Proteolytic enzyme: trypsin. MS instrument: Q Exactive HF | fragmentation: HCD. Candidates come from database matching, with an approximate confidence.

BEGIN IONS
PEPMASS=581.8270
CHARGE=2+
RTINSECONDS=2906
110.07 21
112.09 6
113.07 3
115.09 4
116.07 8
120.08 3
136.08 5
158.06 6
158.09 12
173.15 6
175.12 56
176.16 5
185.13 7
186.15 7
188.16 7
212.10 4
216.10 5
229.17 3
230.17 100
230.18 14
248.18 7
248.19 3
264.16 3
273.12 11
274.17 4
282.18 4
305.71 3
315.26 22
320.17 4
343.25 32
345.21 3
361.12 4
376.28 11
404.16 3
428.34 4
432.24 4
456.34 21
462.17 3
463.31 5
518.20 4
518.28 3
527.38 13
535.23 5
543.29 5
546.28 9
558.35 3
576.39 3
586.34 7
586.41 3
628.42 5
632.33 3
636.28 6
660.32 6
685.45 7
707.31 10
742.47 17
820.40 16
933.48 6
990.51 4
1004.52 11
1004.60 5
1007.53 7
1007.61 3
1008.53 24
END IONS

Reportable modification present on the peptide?
Yes. What should be reported: a TMT 6/10/11-plex tag on the N-terminus.

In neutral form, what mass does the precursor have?
Neutral mass: 1161.639 Da; formula: (m/z − 1.00728) × 2.

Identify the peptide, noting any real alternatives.
(tmt)-LLATGGMDR
Reliability: 0.99
Other contenders: -

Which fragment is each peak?
- 175.12: y1
- 535.23: y5
- 636.28: y6
- 707.31: y7
- 820.40: y8
- 343.25: b1
- 456.34: b2
- 527.38: b3
- 628.42: b4
- 685.45: b5
- 742.47: b6
- 158.09: y1-NH3
- 273.12: y2-NH3
- 404.16: y3-NH3
- 518.20: y5-NH3
- 315.26: a1
- 428.34: a2
- 216.10: internal-TGG
- 361.12: internal-GGMD
- 112.09: imm. R-NH3
- 230.17: cleaved tag

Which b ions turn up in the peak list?
b1, b2, b3, b4, b5 and b6.